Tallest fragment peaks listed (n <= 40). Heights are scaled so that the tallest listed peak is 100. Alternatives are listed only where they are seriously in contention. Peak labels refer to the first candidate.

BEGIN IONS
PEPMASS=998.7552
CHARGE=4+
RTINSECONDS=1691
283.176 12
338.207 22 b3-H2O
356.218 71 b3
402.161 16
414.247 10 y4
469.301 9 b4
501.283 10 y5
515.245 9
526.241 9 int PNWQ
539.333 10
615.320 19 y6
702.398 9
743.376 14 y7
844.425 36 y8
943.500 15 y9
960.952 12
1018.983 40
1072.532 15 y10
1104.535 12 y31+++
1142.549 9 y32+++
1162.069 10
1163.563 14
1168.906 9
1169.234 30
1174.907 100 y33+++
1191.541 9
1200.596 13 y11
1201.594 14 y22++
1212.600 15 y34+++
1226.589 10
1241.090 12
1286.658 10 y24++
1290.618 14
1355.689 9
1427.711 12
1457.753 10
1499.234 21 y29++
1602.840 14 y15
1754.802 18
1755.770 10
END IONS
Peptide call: ELLLPNWQGSGSHGLTIAQRDDGVFVQEVTQNSPAAR selected as M+1
Confidence: 0.20
Other contenders: ELLLPN(+0.98)WQGSGSHGLTIAQRDDGVFVQEVTQNSPAAR (prob. 0.15)
Neutral mass: 3990.992 Da (M+1 peak)

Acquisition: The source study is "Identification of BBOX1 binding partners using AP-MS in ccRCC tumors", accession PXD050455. Sample organism: Homo sapiens. The study tests whether BBOX1, a carnitine-synthesis hydroxylase that is underexpressed in clear cell renal cell carcinoma, acts as a tumor suppressor. HA-tag immunoprecipitation followed by mass spectrometry was run on xenograft tumors grown from ccRCC cells with or without BBOX1 expression, to find BBOX1 binding partners. Sample conditions: material: cell-derived xenograft tumor; extract: HA-agarose immunoprecipitate, tryptic digest. Enzyme used for proteolysis: trypsin. Instrument: Q Exactive HF; fragmentation: HCD.